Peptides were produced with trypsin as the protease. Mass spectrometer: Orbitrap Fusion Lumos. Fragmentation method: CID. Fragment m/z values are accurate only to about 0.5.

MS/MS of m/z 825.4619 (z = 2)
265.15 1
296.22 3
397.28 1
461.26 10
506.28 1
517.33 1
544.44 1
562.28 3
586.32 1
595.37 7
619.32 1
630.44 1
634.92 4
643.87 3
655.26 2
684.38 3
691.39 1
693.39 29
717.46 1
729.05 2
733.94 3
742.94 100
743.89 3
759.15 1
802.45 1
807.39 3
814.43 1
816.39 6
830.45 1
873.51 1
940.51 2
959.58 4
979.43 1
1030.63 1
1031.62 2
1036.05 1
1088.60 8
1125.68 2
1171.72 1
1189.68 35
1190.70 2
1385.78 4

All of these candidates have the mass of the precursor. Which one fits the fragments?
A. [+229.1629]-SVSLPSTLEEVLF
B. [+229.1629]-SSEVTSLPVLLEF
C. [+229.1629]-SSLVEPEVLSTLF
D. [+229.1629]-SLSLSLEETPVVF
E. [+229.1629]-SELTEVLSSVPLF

D, peptide [+229.1629]-SLSLSLEETPVVF. Ion matches (b and y): 0 for A, 3 for B, 1 for C, 12 for D and 2 for E.

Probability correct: 99%
Peak annotations: y2+ 265.15 | y4+ 461.26 | b3+ 517.33 | y5+ 562.28 | b4+ 630.44 | b11++ 693.39 | b5+ 717.46 | prec-H2O++ 816.39 | b7+ 959.58 | b8+ 1088.60 | b9+ 1189.68 | b9+ iso1 1190.70 | b11+ 1385.78